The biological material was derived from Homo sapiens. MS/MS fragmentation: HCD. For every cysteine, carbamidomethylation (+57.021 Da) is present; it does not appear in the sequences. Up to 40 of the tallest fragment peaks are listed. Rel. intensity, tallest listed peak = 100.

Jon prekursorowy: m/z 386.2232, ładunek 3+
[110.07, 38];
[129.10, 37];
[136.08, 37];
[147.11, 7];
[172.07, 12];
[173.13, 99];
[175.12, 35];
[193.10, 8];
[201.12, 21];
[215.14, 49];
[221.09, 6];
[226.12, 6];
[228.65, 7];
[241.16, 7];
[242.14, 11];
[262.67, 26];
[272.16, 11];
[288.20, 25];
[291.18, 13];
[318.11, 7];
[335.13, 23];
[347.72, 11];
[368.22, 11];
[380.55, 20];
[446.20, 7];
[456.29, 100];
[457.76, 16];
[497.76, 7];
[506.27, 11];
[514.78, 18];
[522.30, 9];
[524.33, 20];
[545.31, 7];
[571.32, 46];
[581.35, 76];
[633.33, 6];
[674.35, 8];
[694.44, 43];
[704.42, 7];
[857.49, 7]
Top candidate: KNGYLGHVIR (confidence 99%)
Mods: none | Precursor error: -3.0 ppm | Share of listed intensity explained: 51% | Cleavages seen: 8 of 9 | Protein: Protein sel-1 homolog 3 (SEL1L3, Q68CR1) | Protein positions: 870-879 | Observed mass: 1155.648 Da
Matched peaks: [(581.35, "y5"), (694.44, "y6"), (110.07, "H immonium"), (136.08, "Y immonium"), (175.12, "y1"), (262.67, "y4²⁺"), (288.20, "y2"), (335.13, "int NGY"), (380.55, "p-NH3³⁺"), (524.33, "y4"), (514.78, "y9²⁺"), (457.76, "y8²⁺"), (291.18, "y5²⁺"), (172.07, "int NG"), (506.27, "y9-NH3²⁺"), (347.72, "y6²⁺"), (193.10, "int GY-CO"), (857.49, "y7"), (446.20, "b4-NH3"), (221.09, "int GY"), (226.12, "b2-NH3"), (633.33, "b6")]